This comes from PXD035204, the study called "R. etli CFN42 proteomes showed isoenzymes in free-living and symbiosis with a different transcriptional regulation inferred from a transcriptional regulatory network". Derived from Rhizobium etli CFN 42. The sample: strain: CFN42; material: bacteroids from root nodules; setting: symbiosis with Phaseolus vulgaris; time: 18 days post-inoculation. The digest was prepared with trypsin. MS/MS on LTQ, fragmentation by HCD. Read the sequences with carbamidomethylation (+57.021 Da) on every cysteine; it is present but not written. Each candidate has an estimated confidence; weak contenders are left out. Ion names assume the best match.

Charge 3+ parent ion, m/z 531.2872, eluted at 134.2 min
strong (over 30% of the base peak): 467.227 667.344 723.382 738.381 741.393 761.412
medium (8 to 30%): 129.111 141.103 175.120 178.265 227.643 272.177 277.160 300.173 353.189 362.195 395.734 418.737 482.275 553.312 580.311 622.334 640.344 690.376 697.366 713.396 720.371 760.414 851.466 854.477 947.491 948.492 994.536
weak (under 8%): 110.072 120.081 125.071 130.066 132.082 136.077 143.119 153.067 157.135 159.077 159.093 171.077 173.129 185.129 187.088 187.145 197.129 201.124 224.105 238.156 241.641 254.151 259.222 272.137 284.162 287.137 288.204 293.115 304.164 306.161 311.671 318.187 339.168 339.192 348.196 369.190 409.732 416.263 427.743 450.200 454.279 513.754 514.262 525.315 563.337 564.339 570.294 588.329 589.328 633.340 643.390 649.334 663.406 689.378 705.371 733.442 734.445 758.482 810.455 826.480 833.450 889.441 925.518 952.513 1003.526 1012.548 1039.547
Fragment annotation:
175.120: y1
304.164: y2
467.227: y3
580.311: y4
667.344: y5
738.381: y6
851.466: y7
952.513: y8
1039.547: y9
272.137: b2
369.190: b3
482.275: b4
241.641: b4^2
553.312: b5
277.160: b5^2
640.344: b6
741.393: b7
854.477: b8
427.743: b8^2
925.518: b9
1012.548: b10
287.137: y2-17
450.200: y3-17
649.334: y5-18
720.371: y6-18
833.450: y7-18
622.334: b6-18
311.671: b6-18^2
723.382: b7-18
362.195: b7-18^2
418.737: b8-18^2
994.536: b10-18
454.279: a4
525.315: a5
713.396: a7
826.480: a8
157.135: internal IA-28
159.077: internal AS
173.129: internal SL-28
185.129: internal IA
201.124: internal SL
293.115: internal YE
136.077: Y immonium
Sequence: RDPIASTLASLYER
P(correct): 0.99
Lower-ranked matches: none found
Modifications: none; Mass error: +2.0 ppm; Explained intensity: 63%; Backbone bonds with an ion: 12 of 13; From protein: Malate dehydrogenase (Oxaloacetate-decarboxylating) protein (tme, Q2KD75); Position in protein: 433-446; Taxon: Rhizobium etli; Observed mass: 1590.840 Da; Residues whose order the peaks leave open: R1-D2